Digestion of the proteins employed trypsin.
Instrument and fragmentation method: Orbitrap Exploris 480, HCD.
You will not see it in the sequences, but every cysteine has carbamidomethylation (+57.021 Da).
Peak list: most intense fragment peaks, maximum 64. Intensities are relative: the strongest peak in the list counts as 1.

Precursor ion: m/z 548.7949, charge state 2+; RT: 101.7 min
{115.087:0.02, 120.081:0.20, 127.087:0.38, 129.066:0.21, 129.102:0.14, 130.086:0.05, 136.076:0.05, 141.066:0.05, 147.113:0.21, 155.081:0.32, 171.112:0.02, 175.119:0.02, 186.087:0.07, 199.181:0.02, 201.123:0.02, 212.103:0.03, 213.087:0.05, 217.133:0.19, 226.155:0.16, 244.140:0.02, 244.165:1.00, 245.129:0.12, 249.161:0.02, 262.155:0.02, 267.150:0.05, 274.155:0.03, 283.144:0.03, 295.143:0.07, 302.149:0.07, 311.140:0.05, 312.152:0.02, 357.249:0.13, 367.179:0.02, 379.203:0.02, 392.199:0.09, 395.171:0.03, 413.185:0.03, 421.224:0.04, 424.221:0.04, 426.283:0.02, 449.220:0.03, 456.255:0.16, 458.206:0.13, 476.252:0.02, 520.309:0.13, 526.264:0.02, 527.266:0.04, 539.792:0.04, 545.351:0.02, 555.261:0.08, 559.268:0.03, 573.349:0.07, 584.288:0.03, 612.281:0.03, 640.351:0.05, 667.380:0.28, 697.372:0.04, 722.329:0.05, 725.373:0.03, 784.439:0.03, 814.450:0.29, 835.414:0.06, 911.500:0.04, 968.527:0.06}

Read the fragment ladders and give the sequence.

The precursor has m/z 548.7949 and charge 2+, which gives a neutral mass of 1095.575 Da.

With water plus a proton (19.018) as the starting point, the y ladder from the C-terminus reads:
y1 147.113: +128.095 = K
y2 244.165: +97.052 = P
y3 357.249: +113.084 = L/I
y4 520.309: +163.060 = Y
y5 667.380: +147.071 = F
y6 814.450: +147.070 = F
y7 911.500: +97.050 = P
y8 968.527: +57.027 = G
Mass difference, last y ion to MH+: 128.06 = maybe Q, or A + G; order not shown

b series, read from the N-terminus, beginning at a proton (1.007):
b ion 129.066: +128.059 = maybe Q, or A + G; order not shown
b ion 186.087: +57.021 = G
b ion 283.144: +97.057 = P

Putting the steps together: [128.059]GPFFYLPK. This is not a full sequence. L is written for L/I.

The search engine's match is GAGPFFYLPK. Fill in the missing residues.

128.059 Da is GA, whose residues add up to 128.059.
Peptide mass: 1095.575 Da (calculated).

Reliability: 99%
Labelled peaks:
* 147.113 = y1
* 244.165 = y2
* 357.249 = y3
* 520.309 = y4
* 667.380 = y5
* 814.450 = y6
* 911.500 = y7
* 456.255 = y7++
* 968.527 = y8
* 129.066 = b2
* 186.087 = b3
* 283.144 = b4
* 129.102 = y1-H2O
* 130.086 = y1-NH3
* 226.155 = y2-H2O
* 476.252 = y8-NH3++
* 559.268 = b6-H2O
* 722.329 = b7-H2O
* 835.414 = b8-H2O
* 539.792 = p-H2O++
* 127.087 = int(GP-CO)
* 155.081 = int(GP)
* 217.133 = int(PF-CO)
* 245.129 = int(PF)
* 267.150 = int(FF-CO)
* 295.143 = int(FF)
* 302.149 = int(GPF)
* 311.140 = int(FY)
* 392.199 = int(PFF)
* 424.221 = int(FYL)
* 449.220 = int(GPFF)
* 458.206 = int(FFY)
* 555.261 = int(PFFY)
* 120.081 = imm(F)
* 136.076 = imm(Y)